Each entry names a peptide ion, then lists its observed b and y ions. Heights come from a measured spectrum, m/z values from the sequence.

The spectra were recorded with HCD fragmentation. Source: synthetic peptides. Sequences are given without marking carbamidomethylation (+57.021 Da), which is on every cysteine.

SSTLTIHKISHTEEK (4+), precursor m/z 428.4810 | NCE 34
m/z 147.113 (100) y1,
m/z 175.071 (30) b2,
m/z 203.103 (28) y3 2+,
m/z 253.626 (2) y4 2+,
m/z 276.155 (23) y2,
m/z 370.196 (7) y9 3+,
m/z 405.198 (7) y3,
m/z 441.574 (8) y11 3+,
m/z 479.268 (6) y12 3+,
m/z 486.261 (14) y8 2+,
m/z 491.290 (7) b9 2+,
m/z 506.246 (26) y4,
m/z 554.791 (81) y9 2+,
m/z 603.335 (11) b6,
m/z 611.333 (19) y10 2+,
m/z 643.305 (14) y5,
m/z 661.857 (43) y11 2+,
m/z 718.399 (19) y12 2+,
m/z 730.337 (37) y6,
m/z 843.421 (38) y7,
m/z 971.516 (34) y8,
m/z 1108.575 (8) y9

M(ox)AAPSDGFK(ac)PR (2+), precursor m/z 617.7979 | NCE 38
m/z 175.119 (5) y1,
m/z 219.080 (76) b2,
m/z 272.172 (9) y2,
m/z 290.117 (38) b3,
m/z 442.277 (4) y3,
m/z 473.243 (14) y8 2+,
m/z 589.346 (2) y4,
m/z 646.367 (34) y5,
m/z 761.394 (9) y6,
m/z 848.426 (16) y7,
m/z 945.479 (100) y8,
m/z 1016.516 (13) y9,
m/z 1087.553 (2) y10

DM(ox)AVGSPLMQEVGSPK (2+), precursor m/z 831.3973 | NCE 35
m/z 147.113 (7) y1,
m/z 244.166 (18) y2,
m/z 263.070 (100) b2,
m/z 331.198 (6) y3,
m/z 334.107 (98) b3,
m/z 388.219 (11) y4,
m/z 433.175 (7) b4,
m/z 487.287 (12) y5,
m/z 490.197 (2) b5,
m/z 543.287 (5) y10 2+,
m/z 577.229 (2) b6,
m/z 616.330 (8) y6,
m/z 744.389 (7) y7,
m/z 875.429 (10) y8,
m/z 988.513 (3) y9,
m/z 1085.566 (32) y10,
m/z 1172.598 (6) y11,
m/z 1229.620 (30) y12,
m/z 1328.688 (4) y13,
m/z 1399.725 (2) y14

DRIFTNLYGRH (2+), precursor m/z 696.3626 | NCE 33
m/z 156.077 (100) y1,
m/z 272.135 (16) b2,
m/z 312.178 (2) y2,
m/z 369.199 (6) y3,
m/z 385.219 (2) b3,
m/z 504.257 (1) y8 2+,
m/z 532.263 (8) y4,
m/z 560.799 (2) y9 2+,
m/z 618.828 (58) b10 2+,
m/z 633.336 (3) b5,
m/z 638.849 (86) y10 2+,
m/z 645.347 (6) y5,
m/z 747.378 (8) b6,
m/z 759.390 (7) y6,
m/z 860.437 (17) y7,
m/z 1007.506 (11) y8,
m/z 1023.526 (6) b8,
m/z 1080.547 (6) b9,
m/z 1120.590 (9) y9

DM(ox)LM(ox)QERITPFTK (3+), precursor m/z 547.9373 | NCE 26
m/z 147.113 (4) y1,
m/z 248.160 (4) y2,
m/z 263.070 (25) b2,
m/z 376.154 (5) b3,
m/z 431.761 (4) y7 2+,
m/z 468.699 (2) b7 2+,
m/z 492.282 (7) y4,
m/z 496.282 (5) y8 2+,
m/z 523.189 (2) b4,
m/z 560.311 (16) y9 2+,
m/z 593.329 (2) y5,
m/z 633.829 (44) y10 2+,
m/z 690.371 (100) y11 2+

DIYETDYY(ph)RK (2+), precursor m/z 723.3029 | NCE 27
m/z 147.113 (2) y1,
m/z 229.118 (20) b2,
m/z 303.214 (1) y2,
m/z 392.182 (16) b3,
m/z 463.194 (9) y6 2+,
m/z 521.224 (6) b4,
m/z 527.716 (11) y7 2+,
m/z 546.244 (7) y3,
m/z 609.247 (100) y8 2+,
m/z 622.272 (2) b5,
m/z 665.789 (15) y9 2+,
m/z 709.307 (21) y4,
m/z 737.299 (3) b6,
m/z 824.334 (23) y5,
m/z 925.382 (48) y6,
m/z 1054.424 (23) y7,
m/z 1217.487 (25) y8,
m/z 1299.493 (2) b9

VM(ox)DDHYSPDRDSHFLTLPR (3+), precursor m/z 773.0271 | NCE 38
m/z 175.119 (41) y1,
m/z 247.111 (5) b2,
m/z 272.172 (27) y2,
m/z 385.256 (9) y3,
m/z 442.261 (4) y7 2+,
m/z 485.777 (4) y8 2+,
m/z 486.303 (21) y4,
m/z 599.388 (37) y5,
m/z 621.341 (46) y10 2+,
m/z 727.381 (39) y12 2+,
m/z 746.456 (37) y6,
m/z 770.897 (87) y13 2+,
m/z 852.429 (100) y14 2+,
m/z 883.515 (12) y7,
m/z 920.958 (44) y15 2+,
m/z 970.547 (24) y8,
m/z 978.472 (18) y16 2+,
m/z 1035.985 (27) y17 2+,
m/z 1085.574 (16) y9

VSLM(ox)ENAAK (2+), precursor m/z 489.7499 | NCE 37
m/z 147.113 (32) y1,
m/z 187.108 (39) b2,
m/z 218.150 (24) y2,
m/z 289.187 (25) y3,
m/z 300.192 (3) b3,
m/z 340.158 (8) y6 2+,
m/z 396.700 (14) y7 2+,
m/z 403.230 (42) y4,
m/z 440.216 (5) y8 2+,
m/z 532.273 (59) y5,
m/z 679.308 (100) y6,
m/z 792.392 (29) y7,
m/z 879.424 (49) y8

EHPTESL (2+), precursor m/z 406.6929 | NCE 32
m/z 110.071 (36) imm H,
m/z 132.102 (100) y1,
m/z 219.134 (33) y2,
m/z 267.109 (80) b2,
m/z 364.162 (6) b3,
m/z 465.209 (9) b4,
m/z 594.252 (12) b5,
m/z 681.284 (6) b6

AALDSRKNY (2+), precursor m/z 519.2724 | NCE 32
m/z 143.081 (29) b2,
m/z 182.081 (6) y1,
m/z 256.166 (6) b3,
m/z 296.124 (6) y2,
m/z 334.180 (14) y5 2+,
m/z 391.693 (12) y6 2+,
m/z 424.219 (3) y3,
m/z 428.735 (16) b8 2+,
m/z 448.235 (65) y7 2+,
m/z 483.754 (52) y8 2+,
m/z 580.320 (2) y4,
m/z 667.352 (51) y5,
m/z 742.421 (12) b7,
m/z 782.379 (100) y6,
m/z 856.464 (3) b8,
m/z 895.463 (63) y7,
m/z 966.500 (9) y8

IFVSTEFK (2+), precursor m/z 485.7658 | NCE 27
m/z 147.113 (2) y1,
m/z 261.160 (40) b2,
m/z 294.181 (12) y2,
m/z 360.228 (2) b3,
m/z 423.224 (2) y3,
m/z 429.224 (1) y7 2+,
m/z 524.271 (5) y4,
m/z 611.304 (32) y5,
m/z 710.372 (100) y6,
m/z 857.440 (38) y7

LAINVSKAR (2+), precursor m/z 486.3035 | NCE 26
m/z 185.128 (36) b2,
m/z 298.213 (7) b3,
m/z 337.701 (14) y6 2+,
m/z 394.243 (100) y7 2+,
m/z 412.255 (7) b4,
m/z 429.761 (50) y8 2+,
m/z 461.283 (50) y4,
m/z 560.352 (29) y5,
m/z 674.394 (79) y6,
m/z 787.478 (43) y7,
m/z 858.516 (7) y8